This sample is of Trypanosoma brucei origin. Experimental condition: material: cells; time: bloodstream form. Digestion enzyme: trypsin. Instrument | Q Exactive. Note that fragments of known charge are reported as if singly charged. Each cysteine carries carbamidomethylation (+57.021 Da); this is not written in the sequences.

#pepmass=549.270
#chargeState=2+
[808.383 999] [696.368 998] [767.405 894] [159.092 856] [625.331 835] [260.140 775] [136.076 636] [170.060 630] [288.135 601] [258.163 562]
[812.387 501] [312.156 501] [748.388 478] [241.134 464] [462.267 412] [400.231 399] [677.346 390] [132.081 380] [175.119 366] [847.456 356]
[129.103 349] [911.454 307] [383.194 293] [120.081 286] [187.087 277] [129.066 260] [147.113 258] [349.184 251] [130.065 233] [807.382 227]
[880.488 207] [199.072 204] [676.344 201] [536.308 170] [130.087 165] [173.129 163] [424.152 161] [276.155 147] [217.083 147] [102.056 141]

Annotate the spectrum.
  102.056 immonium E
  120.081 immonium F
  129.103 y1-H2O
  130.087 y1-NH3
  147.113 y1
  159.092 immonium W
  258.163 a2
  276.155 y2
  424.152 int(M[Oxidation]EF)
  536.308 y4
  748.388 y6-CH4SO
  812.387 y6
  847.456 y7-CH4SO
  911.454 y7

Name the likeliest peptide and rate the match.
WVM[Oxidation]EFLEK
Assignment confidence: 0.99

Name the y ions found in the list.
y1, y2, y4, y6 and y7.

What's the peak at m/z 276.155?
That's y2 at m/z 276.155, in other words the last 2 residues (EK), charge 1+.

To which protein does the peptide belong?
Expression site-associated gene 3 (ESAG3) (Tb427.BES153.9, B3GVK8), residues 90 to 97; the same sequence is also encoded elsewhere (other genes: 7).

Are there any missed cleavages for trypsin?
Zero missed sites.